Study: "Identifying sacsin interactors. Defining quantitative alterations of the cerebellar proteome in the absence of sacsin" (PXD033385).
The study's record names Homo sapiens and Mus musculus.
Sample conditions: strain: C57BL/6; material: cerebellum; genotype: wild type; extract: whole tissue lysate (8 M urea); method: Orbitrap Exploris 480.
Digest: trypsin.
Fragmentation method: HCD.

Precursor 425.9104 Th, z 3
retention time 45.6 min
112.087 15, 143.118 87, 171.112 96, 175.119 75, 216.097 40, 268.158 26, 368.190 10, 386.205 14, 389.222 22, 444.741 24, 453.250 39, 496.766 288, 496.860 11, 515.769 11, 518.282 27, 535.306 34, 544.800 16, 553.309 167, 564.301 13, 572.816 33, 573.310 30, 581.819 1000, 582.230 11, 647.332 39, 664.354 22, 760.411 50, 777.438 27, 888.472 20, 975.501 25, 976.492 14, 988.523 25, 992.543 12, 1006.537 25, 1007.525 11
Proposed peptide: IGLSQLEGFRR
Certainty: 99%
Modifications: none | Chemical formula: C56H94N18O16 | Error: -0.1 ppm | Precursor neutral mass: 1274.709 Da | Residues the ladder does not order: G8-R10
Peak assignments: 112.087 is imm R-NH3; 143.118 is a(2)+; 171.112 is b(2)+; 175.119 is y(1)+; 216.097 is internal-SQ; 268.158 is y(4)++; 386.205 is internal-GLSQ; 389.222 is y(6)++; 444.741 is y(7)-NH3++; 453.250 is y(7)++; 496.766 is y(8)++; 518.282 is y(4)-NH3+; 535.306 is y(4)+; 544.800 is y(9)-NH3++; 553.309 is y(9)++; 572.816 is y(10)-H2O++; 573.310 is y(10)-NH3++; 581.819 is y(10)++; 647.332 is y(5)-NH3+; 664.354 is y(5)+; 760.411 is y(6)-NH3+; 777.438 is y(6)+; 888.472 is y(7)-NH3+; 975.501 is y(8)-NH3+